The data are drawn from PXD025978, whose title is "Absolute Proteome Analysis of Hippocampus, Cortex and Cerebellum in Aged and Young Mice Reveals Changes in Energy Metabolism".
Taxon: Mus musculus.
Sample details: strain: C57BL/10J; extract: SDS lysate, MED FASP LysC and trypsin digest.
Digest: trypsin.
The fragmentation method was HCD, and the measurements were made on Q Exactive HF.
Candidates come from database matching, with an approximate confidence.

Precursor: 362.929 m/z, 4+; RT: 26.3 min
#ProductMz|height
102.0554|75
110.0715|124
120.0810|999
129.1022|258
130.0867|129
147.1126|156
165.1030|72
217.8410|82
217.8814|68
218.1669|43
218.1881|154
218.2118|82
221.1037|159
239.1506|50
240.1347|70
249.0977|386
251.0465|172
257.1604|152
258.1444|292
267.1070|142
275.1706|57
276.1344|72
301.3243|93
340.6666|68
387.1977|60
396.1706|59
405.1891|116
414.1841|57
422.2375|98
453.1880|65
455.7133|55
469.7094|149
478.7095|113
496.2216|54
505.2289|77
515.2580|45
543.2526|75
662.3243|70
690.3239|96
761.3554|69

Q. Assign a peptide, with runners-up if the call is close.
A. EHFGAREEAFQK 0.99

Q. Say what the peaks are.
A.
ion	m/z
y1	147.11
y2	275.17
y3	422.24
b2	267.11
b8++	478.71
y1-H2O	129.10
y1-NH3	130.09
y2-H2O	257.16
y2-NH3	258.14
b2-H2O	249.10
b3-H2O	396.17
b4-H2O	453.19
b6-H2O++	340.67
b7-H2O++	405.19
b8-H2O++	469.71
b9-H2O++	505.23
a1	102.06
int FQ	276.13
Imm-H	110.07
Imm-F	120.08

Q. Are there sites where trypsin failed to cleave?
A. Total missed: 1 (after R6).

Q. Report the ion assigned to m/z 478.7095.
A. Peak at m/z 478.7095, assigned b8++: the first 8 residues (EHFGAREE), charge 2+.

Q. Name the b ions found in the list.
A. b2 and b8.